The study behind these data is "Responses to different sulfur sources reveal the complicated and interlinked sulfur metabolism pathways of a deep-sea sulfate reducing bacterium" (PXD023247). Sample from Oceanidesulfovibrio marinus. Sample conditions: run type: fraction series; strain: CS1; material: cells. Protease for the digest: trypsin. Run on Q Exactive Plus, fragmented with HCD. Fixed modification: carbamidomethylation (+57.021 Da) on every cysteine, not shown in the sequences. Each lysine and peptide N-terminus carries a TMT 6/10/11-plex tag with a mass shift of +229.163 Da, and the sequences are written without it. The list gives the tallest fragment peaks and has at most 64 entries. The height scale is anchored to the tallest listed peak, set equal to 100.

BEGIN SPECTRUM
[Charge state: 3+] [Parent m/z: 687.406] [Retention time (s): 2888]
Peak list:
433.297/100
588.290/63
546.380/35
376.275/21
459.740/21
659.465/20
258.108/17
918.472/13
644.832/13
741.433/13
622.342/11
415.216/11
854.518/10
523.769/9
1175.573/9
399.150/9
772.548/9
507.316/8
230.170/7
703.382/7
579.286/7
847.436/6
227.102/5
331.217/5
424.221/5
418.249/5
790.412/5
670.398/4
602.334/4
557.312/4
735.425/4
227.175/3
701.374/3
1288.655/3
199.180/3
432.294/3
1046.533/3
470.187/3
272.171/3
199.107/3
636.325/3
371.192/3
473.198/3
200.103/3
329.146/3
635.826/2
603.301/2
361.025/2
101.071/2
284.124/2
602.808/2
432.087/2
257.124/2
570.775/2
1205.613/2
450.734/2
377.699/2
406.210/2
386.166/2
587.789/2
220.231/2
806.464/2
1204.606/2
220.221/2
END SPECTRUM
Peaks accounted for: {"y1": 376.275, "y2": 433.297, "y3": 546.380, "y4": 659.465, "y5": 772.548, "b1": 331.217, "b2": 418.249, "b4": 602.334, "b5": 703.382, "b6": 790.412, "b7": 847.436, "b8": 918.472, "b9": 1046.533, "b10": 1175.573, "b11": 1288.655, "internal LL-CO": 199.180, "internal AQ": 200.103, "internal LL": 227.175, "internal GAQ": 257.124, "internal QE": 258.108, "internal AQE": 329.146, "internal QEL": 371.192, "internal GAQE": 386.166, "imm. Q": 101.071, "intact tag": 230.170}
Matches:
1. TSPSTSGAQELLLLGK - high, 99%
Elemental formula: C85[13C]8H160N20[15N]2O29
Matched intensity: 54%
Bonds covered: 14 of 15
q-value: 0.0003
Precursor neutral mass: 2059.196 Da
Stretches of unproven order: P3-S4